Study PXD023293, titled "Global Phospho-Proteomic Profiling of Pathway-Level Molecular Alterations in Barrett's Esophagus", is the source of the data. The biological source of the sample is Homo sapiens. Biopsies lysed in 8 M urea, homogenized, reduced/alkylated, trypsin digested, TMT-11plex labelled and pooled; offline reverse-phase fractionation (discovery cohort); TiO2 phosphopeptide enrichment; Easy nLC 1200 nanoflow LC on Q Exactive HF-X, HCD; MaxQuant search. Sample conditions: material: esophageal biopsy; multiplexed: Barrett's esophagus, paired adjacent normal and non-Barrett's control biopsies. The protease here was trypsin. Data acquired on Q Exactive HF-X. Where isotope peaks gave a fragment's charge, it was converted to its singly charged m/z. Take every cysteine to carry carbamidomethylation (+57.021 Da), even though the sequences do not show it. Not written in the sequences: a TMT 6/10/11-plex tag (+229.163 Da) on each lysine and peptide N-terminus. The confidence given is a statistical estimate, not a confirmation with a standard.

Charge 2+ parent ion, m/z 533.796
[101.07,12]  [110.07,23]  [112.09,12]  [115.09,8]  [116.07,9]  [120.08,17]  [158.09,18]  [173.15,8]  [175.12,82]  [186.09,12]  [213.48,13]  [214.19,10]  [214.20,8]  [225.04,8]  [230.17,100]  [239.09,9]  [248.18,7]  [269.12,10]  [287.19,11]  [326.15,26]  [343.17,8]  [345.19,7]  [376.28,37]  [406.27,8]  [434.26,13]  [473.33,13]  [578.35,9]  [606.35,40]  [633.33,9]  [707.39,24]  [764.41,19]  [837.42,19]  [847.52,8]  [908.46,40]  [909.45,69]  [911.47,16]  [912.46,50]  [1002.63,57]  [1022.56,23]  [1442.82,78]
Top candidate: GFTATGQR
Probability: 0.99
Lower-ranked matches: none found
PTMs: only the fixed ones; Elemental formula: C43[13C]4H76N13[15N]O14; Intensity explained: 40%; Backbone bonds with an ion: 6 of 7; Neutral mass: 1065.577 Da; Order taken from the database: T3-A4
Marked peaks: imm(Q) 101.07; imm(R-NH3) 112.09; imm(F) 120.08; y1-NH3 158.09; y1 175.12; whole tag 230.17; b1 287.19; y3-NH3 343.17; a2 406.27; b2 434.26; a4 578.35; b4 606.35; y6 633.33; b5 707.39; b6 764.41